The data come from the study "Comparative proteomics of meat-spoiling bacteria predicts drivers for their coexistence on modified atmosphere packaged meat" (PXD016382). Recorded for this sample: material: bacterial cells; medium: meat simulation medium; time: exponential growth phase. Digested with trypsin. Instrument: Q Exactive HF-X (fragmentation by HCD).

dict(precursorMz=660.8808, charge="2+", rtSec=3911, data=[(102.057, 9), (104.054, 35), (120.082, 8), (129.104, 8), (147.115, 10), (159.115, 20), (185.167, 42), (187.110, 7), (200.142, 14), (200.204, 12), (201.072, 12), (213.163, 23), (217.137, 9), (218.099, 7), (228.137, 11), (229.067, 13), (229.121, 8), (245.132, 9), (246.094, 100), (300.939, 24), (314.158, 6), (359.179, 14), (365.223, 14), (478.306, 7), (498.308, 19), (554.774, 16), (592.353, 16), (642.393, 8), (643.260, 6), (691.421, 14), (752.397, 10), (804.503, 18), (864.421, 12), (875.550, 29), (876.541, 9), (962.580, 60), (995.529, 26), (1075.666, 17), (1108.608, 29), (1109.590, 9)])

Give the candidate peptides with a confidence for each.
MNISALVNIFAK
Est. probability: 0.99
Also possible: none

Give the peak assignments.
{"b2": 246.094, "y9": 962.580, "int. LV-CO": 185.167, "imm. M": 104.054, "y8": 875.550, "int. LV": 213.163, "y7": 804.503, "y10": 1075.666, "y5": 592.353, "y2-H2O": 200.142, "y3": 365.223, "y6": 691.421, "b3": 359.179, "b2-NH3": 229.067, "int. NI": 228.137, "y1": 147.115, "imm. F": 120.082, "y1-H2O": 129.104, "y4": 478.306, "a2": 218.099}